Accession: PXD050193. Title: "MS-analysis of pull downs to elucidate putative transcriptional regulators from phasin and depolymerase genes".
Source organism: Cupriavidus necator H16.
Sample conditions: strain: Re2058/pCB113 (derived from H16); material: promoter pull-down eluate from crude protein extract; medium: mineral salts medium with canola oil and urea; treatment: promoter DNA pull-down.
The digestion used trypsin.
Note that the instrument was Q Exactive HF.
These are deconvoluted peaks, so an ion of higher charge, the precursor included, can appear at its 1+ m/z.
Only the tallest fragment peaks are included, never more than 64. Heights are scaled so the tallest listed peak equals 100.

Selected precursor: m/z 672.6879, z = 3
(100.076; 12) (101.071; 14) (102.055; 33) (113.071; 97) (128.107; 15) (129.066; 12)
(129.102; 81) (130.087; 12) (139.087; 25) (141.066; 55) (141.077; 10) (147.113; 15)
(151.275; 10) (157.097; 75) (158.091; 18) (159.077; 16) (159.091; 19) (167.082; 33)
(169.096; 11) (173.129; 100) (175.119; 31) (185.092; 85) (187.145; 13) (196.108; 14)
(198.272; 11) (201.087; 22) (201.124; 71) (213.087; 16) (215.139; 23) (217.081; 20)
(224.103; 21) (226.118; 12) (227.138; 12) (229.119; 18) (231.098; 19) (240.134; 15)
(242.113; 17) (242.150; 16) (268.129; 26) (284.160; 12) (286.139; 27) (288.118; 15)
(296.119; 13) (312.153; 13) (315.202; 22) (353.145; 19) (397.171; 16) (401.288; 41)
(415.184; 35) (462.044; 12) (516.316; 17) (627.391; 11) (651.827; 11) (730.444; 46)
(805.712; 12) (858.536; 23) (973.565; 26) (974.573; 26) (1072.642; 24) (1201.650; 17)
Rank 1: (+26)-TGTEITDAEVDKTIDILR, probability 0.90
Modified residues: an acetaldehyde adduct on the N-terminus | Error: -0.2 ppm | Matched intensity: 40% | Protein match: Trigger factor (tig, Q0KBK5) | Location: 129-146 | Neutral mass: 2015.042 Da
Interpreted peaks: a1 (100.076) | imm. E (102.055) | a2 (157.097) | y1-NH3 (158.091) | b2-H2O (167.082) | y1 (175.119) | b2 (185.092) | b3-H2O (268.129) | b3 (286.139) | internal GTE (288.118) | y5++ (315.202) | b4-H2O (397.171) | y3 (401.288) | b4 (415.184) | y4 (516.316) | y6 (730.444) | y7 (858.536) | y8 (973.565) | y8 isotope (974.573) | y9 (1072.642)